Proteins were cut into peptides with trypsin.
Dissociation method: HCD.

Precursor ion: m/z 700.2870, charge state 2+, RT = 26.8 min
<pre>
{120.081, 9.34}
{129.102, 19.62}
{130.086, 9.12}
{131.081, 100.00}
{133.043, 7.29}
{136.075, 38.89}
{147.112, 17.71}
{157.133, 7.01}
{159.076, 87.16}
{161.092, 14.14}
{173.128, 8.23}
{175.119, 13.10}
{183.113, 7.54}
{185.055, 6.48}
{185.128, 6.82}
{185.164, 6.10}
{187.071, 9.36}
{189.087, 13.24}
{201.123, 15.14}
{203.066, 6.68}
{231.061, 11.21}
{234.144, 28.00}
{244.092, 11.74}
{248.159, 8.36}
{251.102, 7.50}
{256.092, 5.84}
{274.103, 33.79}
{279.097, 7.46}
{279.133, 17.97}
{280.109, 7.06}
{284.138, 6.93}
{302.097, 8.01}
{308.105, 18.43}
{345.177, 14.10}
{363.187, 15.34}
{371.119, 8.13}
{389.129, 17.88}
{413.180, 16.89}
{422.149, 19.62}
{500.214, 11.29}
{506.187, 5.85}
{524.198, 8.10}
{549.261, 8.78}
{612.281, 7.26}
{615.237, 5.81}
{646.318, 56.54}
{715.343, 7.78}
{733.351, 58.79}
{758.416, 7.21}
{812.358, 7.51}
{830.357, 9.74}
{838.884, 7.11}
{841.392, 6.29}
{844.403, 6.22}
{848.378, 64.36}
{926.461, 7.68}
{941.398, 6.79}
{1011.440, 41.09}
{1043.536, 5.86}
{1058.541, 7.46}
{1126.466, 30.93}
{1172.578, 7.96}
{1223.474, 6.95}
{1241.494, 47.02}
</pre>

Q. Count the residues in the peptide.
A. 12 residues in total.

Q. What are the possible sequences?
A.
1. SADDYDSPWESK (firm)

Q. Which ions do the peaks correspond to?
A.
y_1-H2O	129.102
y_1-NH3	130.086
a_2	131.081
Imm-Y	136.075
y_1	147.112
b_2	159.076
internal-DS-H2O	185.055
internal-AD	187.071
internal-DS	203.066
internal-DD	231.061
y_2	234.144
internal-DY-CO	251.102
b_3-H2O	256.092
b_3	274.103
internal-DY	279.097
internal-PW	284.138
internal-ADD	302.097
y_3-H2O	345.177
y_3	363.187
b_4-H2O	371.119
b_4	389.129
internal-PWE	413.180
internal-SPWE	500.214
y_4	549.261
y_5	646.318
y_6-H2O	715.343
y_6	733.351
y_7	848.378
y_8	1011.440
y_9	1126.466
y_10-H2O	1223.474
y_10	1241.494

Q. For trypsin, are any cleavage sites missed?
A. Count: 0.

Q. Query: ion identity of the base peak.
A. The ion a_2 accounts for m/z 131.081: the first 2 residues (SA), charge 1+, minus CO.

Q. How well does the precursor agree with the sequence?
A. Since the calculated m/z is 700.2861, the error works out to +1.4 ppm.